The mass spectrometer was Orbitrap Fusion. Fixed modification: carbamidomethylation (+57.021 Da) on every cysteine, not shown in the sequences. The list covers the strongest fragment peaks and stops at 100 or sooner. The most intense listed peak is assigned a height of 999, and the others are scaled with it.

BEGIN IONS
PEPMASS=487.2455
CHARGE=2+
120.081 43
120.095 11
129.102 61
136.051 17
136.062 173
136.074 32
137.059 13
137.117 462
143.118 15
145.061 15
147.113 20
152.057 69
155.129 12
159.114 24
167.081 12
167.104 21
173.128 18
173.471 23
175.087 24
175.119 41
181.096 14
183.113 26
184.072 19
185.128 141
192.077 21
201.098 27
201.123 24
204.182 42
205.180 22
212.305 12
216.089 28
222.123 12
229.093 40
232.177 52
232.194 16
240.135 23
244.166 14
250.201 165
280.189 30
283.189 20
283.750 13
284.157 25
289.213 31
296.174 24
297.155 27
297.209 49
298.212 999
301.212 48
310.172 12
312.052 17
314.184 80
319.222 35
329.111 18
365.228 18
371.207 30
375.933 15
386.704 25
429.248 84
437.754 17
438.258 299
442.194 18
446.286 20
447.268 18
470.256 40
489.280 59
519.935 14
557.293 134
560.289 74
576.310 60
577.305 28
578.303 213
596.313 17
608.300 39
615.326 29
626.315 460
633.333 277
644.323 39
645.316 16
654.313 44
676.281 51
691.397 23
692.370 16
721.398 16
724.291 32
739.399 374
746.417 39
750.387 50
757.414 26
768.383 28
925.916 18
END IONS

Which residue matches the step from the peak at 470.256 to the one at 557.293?
Spacing 87.037 -> serine (S), residue mass 87.032.

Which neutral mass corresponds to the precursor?
972.476 Da, the result of (m/z minus 1.00728) times 2.

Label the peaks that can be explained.
298.212 = y2; 626.315 = y6-H3PO4; 739.399 = y7-H3PO4; 438.258 = prec-H3PO4²⁺; 578.303 = b6-H3PO4; 250.201 = b2; 185.128 = y1; 557.293 = y5; 676.281 = b6; 470.256 = y4; 319.222 = b3-H3PO4; 724.291 = y6; 145.061 = internal SG

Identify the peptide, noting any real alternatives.
K(+8)LS(ph)SGDLR(+10)
Est. probability: 98%
Not ruled out: n/a

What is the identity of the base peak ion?
Peak m/z 298.212 -> y2: the last 2 residues (LR), charge 1+.

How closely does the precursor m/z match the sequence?
Since the calculated m/z is 487.2453, the error works out to +0.4 ppm.